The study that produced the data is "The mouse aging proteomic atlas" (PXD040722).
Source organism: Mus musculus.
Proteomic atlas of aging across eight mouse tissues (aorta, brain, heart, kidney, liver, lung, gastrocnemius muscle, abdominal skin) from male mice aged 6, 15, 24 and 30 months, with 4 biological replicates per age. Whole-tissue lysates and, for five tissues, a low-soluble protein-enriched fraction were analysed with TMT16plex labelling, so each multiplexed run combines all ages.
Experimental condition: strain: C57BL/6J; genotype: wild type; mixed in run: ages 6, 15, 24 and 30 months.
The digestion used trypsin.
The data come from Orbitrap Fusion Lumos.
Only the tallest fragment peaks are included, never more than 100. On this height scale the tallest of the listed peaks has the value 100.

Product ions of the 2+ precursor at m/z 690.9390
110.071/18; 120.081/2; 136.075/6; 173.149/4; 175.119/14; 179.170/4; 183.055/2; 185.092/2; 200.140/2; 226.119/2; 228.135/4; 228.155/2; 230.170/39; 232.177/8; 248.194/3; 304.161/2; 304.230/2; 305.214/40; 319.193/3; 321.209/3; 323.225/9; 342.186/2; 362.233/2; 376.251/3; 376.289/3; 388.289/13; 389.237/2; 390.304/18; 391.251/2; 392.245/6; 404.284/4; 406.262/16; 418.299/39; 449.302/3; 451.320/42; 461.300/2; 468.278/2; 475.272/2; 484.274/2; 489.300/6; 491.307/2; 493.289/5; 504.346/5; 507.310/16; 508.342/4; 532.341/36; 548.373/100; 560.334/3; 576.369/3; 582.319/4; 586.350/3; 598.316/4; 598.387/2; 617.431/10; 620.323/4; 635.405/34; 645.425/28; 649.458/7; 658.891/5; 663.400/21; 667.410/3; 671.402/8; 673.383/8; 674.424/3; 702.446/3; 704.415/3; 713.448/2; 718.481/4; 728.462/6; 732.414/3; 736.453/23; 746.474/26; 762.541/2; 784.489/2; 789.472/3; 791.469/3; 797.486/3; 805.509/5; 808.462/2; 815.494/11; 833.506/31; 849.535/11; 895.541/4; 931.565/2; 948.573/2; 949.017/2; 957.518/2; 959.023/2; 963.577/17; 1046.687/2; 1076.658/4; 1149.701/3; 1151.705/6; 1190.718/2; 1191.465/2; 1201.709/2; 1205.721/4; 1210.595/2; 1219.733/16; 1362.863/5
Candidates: {"(+304.21)-LNLTSPK(+304.21)": "99%"}
Chemical formula: C50[13C]14H111N11[15N]4O17
Monoisotopic mass: 1379.8633 Da
Intensity explained: 56%
Bond coverage: 6 of 6
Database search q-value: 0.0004
From protein: Ankyrin repeat and KH domain containing 1 (Ankhd1, E9PUR0)
Taxon: Mus musculus
Observed mass: 1379.863 Da
Residues the ladder does not order: none
Peaks accounted for: 451.32 -> y1, 548.37 -> y2, 635.41 -> y3, 736.45 -> y4, 849.54 -> y5, 963.58 -> y6, 418.30 -> b1, 532.34 -> b2, 645.43 -> b3, 746.47 -> b4, 833.51 -> b5, 728.46 -> b4-H2O, 815.49 -> b5-H2O, 390.30 -> a1, 504.35 -> a2, 617.43 -> a3, 718.48 -> a4, 805.51 -> a5, 185.09 -> internal-SP, 200.14 -> internal-NL-CO, 228.14 -> internal-NL, 305.21 -> whole tag